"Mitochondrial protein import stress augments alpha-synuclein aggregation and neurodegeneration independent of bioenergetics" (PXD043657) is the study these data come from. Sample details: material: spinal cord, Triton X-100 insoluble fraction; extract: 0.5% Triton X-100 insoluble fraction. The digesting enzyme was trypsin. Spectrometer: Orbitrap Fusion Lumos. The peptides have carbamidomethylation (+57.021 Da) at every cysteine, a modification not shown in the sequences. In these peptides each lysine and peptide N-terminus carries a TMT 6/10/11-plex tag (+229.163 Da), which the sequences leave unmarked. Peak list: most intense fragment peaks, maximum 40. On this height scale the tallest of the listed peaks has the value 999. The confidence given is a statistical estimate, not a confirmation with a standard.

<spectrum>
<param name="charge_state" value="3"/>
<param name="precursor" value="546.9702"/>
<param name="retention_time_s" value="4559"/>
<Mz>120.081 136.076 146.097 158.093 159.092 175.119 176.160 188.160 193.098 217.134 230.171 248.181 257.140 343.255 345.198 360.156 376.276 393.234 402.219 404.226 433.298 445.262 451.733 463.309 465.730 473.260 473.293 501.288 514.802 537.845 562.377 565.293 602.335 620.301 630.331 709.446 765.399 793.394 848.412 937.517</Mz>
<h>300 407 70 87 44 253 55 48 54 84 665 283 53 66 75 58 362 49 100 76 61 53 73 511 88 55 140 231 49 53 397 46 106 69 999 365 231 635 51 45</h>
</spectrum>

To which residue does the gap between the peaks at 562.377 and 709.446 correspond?
Gap 147.069: phenylalanine (F), residue mass 147.068.

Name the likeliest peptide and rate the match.
DGVEYHFVSK (firm)

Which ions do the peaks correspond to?
120.081 → F immonium
136.076 → Y immonium
230.171 → tag ion
345.198 → b_1
376.276 → y_1
402.219 → b_2
463.309 → y_2
465.730 → b_6^2
473.293 → a_3
501.288 → b_3
562.377 → y_3
602.335 → a_4
630.331 → b_4
709.446 → y_4
765.399 → a_5
793.394 → b_5

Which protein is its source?
MAGUK p55 subfamily member 3 (Mpp3, O88910), residues 430 to 439.

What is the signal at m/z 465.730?
The ion b_6^2 gives the peak at m/z 465.730; it corresponds to the first 6 residues (DGVEYH), charge 2+.

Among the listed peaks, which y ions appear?
y1, y2, y3 and y4.

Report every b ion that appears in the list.
b1, b2, b3, b4, b5 and b6.